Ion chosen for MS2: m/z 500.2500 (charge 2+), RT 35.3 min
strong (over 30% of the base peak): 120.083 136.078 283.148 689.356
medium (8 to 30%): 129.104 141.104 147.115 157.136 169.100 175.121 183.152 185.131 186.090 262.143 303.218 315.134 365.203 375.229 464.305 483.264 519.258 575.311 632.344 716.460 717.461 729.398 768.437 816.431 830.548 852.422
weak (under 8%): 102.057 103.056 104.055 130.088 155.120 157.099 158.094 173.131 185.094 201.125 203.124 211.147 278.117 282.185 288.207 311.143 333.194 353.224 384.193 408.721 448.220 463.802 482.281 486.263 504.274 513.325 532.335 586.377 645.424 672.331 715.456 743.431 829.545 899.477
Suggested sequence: FYNAELDK (confident, 99%)
Modifications: none | Molecular formula: C46H66N10O15 | Monoisotopic mass: 998.4709 Da | Error: +14.5 ppm | Matched intensity: 51% | Backbone bonds with an ion: 7 of 7 | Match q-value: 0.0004 | Order not shown by the fragments: none
Marked peaks: imm. E 102.057, imm. F 120.083, y1-H2O+ 129.104, y1-NH3+ 130.088, imm. Y 136.078, y1+ 147.115, int. NA-CO 158.094, int. NA 186.090, y2+ 262.143, int. YN 278.117, a2+ 283.148, b2+ 311.143, int. NAE 315.134, y3+ 375.229, y4-H2O+ 486.263, y4+ 504.274, y5+ 575.311, y6-NH3+ 672.331, y6+ 689.356, y7+ 852.422

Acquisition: Experimental condition: material: bacterial cells; medium: meat simulation medium; time: exponential growth phase. Peptides were generated by digestion with trypsin. Data were collected with HCD fragmentation on Q Exactive HF-X.